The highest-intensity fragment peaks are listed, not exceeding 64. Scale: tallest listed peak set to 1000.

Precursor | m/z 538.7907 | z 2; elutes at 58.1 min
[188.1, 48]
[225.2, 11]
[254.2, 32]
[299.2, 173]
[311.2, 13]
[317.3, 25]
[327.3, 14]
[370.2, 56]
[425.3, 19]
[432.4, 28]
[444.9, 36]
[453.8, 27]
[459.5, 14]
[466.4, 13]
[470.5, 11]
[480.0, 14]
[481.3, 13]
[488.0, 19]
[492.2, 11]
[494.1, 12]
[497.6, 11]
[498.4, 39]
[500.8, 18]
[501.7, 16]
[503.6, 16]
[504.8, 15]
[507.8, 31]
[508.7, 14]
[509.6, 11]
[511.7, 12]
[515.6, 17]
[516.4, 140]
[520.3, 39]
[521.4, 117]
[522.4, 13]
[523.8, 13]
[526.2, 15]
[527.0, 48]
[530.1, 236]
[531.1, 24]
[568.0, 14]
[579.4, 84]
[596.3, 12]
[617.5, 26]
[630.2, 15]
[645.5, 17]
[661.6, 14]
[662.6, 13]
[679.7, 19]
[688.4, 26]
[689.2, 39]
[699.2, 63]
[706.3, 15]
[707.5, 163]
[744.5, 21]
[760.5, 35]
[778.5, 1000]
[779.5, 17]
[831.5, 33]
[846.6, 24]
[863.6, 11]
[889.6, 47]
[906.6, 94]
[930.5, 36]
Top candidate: [Carbamidomethyl]-LQAQFDAVK
Match confidence: probable
Modifications: carbamidomethylation on the N-terminus
Calculated mass: 1075.5662 Da
Precursor error: +0.6 ppm
Share of listed intensity explained: 64%
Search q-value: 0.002
Order taken from the database: none
What each peak is:
  299.2 b2
  317.3 y3
  370.2 b3
  432.4 y4
  453.8 y8++
  498.4 b4
  530.1 p-H2O++
  579.4 y5
  617.5 a5
  707.5 y6
  778.5 y7
  779.5 y7 isotope
  831.5 b7
  889.6 y8-NH3
  906.6 y8
  930.5 b8

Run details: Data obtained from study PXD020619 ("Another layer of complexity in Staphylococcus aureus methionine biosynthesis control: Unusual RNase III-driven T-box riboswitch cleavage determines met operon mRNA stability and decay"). Biological source: Staphylococcus aureus subsp. aureus str. Newman. Protein cleavage by trypsin. These are CID spectra. Fragments were measured at unit resolution, so match them within 0.5 m/z.